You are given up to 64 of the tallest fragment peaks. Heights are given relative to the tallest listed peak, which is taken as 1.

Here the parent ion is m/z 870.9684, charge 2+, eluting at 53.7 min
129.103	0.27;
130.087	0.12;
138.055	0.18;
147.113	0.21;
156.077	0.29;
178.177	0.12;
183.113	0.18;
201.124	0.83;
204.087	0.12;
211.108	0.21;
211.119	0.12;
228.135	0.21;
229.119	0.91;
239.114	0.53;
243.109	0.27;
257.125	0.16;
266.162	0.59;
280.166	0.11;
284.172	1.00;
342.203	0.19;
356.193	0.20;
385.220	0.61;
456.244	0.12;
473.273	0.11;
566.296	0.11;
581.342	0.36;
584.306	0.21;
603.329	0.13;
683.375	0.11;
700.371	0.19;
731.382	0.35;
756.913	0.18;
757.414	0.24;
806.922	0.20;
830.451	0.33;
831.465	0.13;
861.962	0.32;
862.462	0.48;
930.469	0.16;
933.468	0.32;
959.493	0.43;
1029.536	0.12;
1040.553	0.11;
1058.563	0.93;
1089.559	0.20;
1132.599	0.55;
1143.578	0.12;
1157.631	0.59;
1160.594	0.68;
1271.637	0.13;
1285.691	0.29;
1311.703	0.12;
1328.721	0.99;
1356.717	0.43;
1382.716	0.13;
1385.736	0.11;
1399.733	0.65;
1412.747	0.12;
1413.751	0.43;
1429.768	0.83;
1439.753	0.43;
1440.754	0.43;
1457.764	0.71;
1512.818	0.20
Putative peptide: EVINQVVEVGAPVTHK and a sodium ion in place of a proton (+21.982 Da), position not fixed by the fragments
Conf.: 90%
Measured neutral mass: 1739.922 Da
Fragment annotation: y1-H2O+ 129.103, y1-NH3+ 130.087, y1+ 147.113, a2+ 201.124, b2-H2O+ 211.108, int TH-CO 211.119, int IN 228.135, b2+ 229.119, int TH 239.114, int NQ 243.109, y2-H2O+ 266.162, y2+ 284.172, b3+ 342.203, int INQ 356.193, y3+ 385.220, b4+ 456.244, b5-H2O+ 566.296, y5+ 581.342, b5+ 584.306, b6+ 683.375, y13++ 700.371, y14++ 756.913, y14++ isotope 757.414, p-H2O++ 861.962, p-NH3++ 862.462, b8+ 933.468, y9+ 959.493, y10-H2O+ 1040.553, y10+ 1058.563, b10+ 1089.559, a11+ 1132.599, b11-NH3+ 1143.578, y11+ 1157.631, b11+ 1160.594, y12+ 1285.691, a13+ 1328.721, b13+ 1356.717, y13-NH3+ 1382.716, y13+ 1399.733, a14+ 1429.768, b14-H2O+ 1439.753, b14-H2O+ isotope 1440.754, b14+ 1457.764, y14+ 1512.818

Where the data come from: Proteins were subjected to digestion with trypsin. Acquisition: HCD on Orbitrap Fusion Lumos.